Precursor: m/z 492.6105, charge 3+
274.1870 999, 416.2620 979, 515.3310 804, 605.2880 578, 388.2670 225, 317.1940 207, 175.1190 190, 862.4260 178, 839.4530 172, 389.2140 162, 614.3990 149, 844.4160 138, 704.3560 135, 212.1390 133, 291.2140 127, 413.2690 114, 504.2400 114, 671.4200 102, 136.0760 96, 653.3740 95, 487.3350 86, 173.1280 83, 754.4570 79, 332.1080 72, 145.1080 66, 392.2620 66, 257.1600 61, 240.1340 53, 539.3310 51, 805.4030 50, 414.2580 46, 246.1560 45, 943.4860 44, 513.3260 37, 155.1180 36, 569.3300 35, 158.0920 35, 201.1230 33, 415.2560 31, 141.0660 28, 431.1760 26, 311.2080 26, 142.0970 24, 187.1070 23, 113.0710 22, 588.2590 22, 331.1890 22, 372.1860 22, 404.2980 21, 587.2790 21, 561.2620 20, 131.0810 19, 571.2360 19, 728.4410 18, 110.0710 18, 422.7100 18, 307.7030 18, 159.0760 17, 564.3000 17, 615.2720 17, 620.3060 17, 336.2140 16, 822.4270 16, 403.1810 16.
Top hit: [iTRAQ4plex]-TAVVVGTVTDDVR - 99%
Modified residues: an iTRAQ 4-plex tag on the N-terminus; Calculated mass: 1474.8113 Da; Observed mass: 1474.810 Da
Annotation:
274.1870 999 "y2", 416.2620 979 "b3", 515.3310 804 "b4", 605.2880 578 "y5", 388.2670 225 "a3", 317.1940 207 "b2", 175.1190 190 "y1", 862.4260 178 "y8", 839.4530 172 "unassigned", 389.2140 162 "y3", 614.3990 149 "b5", 844.4160 138 "y8-H2O", 704.3560 135 "y6", 212.1390 133 "unassigned", 291.2140 127 "unassigned", 413.2690 114 "unassigned", 504.2400 114 "y4", 671.4200 102 "b6", 136.0760 96 "unassigned", 653.3740 95 "unassigned", 487.3350 86 "a4", 173.1280 83 "int TV-CO", 754.4570 79 "b7-H2O", 332.1080 72 "int TDD", 145.1080 66 "intact tag", 392.2620 66 "unassigned", 257.1600 61 "y2-NH3", 240.1340 53 "unassigned", 539.3310 51 "unassigned", 805.4030 50 "y7", 414.2580 46 "unassigned", 246.1560 45 "b1", 943.4860 44 "y9-H2O", 513.3260 37 "unassigned", 155.1180 36 "unassigned", 569.3300 35 "unassigned", 158.0920 35 "y1-NH3", 201.1230 33 "int TV", 415.2560 31 "unassigned", 141.0660 28 "int GT-H2O", 431.1760 26 "int VTDD", 311.2080 26 "unassigned", 142.0970 24 "unassigned", 187.1070 23 "unassigned", 113.0710 22 "unassigned", 588.2590 22 "y5-NH3", 331.1890 22 "unassigned", 372.1860 22 "y3-NH3", 404.2980 21 "unassigned", 587.2790 21 "y5-H2O", 561.2620 20 "unassigned", 131.0810 19 "int GT-CO", 571.2360 19 "unassigned", 728.4410 18 "unassigned", 110.0710 18 "unassigned", 422.7100 18 "y8-H2O 2+", 307.7030 18 "unassigned", 159.0760 17 "int GT", 564.3000 17 "unassigned", 615.2720 17 "unassigned", 620.3060 17 "unassigned", 336.2140 16 "unassigned", 822.4270 16 "unassigned", 403.1810 16 "unassigned".

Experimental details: Material from Mus musculus was analysed. Conditions of this sample: material: sperm; itraq mix: Cmtm4 knockout and wild type. Digestion was done with trypsin. Instrument | Q Exactive.